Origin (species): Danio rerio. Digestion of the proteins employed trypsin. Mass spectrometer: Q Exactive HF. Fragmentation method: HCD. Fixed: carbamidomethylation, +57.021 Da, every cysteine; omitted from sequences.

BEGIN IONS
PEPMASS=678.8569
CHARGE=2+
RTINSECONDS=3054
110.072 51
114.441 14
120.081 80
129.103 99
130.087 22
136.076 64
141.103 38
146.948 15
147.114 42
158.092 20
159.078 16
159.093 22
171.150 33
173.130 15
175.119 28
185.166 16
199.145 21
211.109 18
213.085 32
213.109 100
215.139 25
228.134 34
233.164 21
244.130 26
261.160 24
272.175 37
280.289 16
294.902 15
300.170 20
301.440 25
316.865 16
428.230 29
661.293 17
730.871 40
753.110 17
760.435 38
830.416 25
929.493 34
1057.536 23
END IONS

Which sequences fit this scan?
IWQVIGDHFNK, 0.99

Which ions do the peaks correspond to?
147.114 y1 | 261.160 y2 | 830.416 y7 | 929.493 y8 | 1057.536 y9 | 300.170 b2 | 428.230 b3 | 129.103 y1-H2O | 130.087 y1-NH3 | 244.130 y2-NH3 | 272.175 a2 | 110.072 immonium H | 120.081 immonium F | 159.093 immonium W

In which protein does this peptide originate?
ADP-ribosylation factor guanine nucleotide-exchange factor 2 (brefeldin A-inhibited) (arfgef2, E7FCG1), residues 1190 to 1200.

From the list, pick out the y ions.
y1, y2, y7, y8 and y9.

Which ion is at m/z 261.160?
mz=261.160; ion=y2; description=the last 2 residues (NK), charge 1+

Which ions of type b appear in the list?
b2 and b3.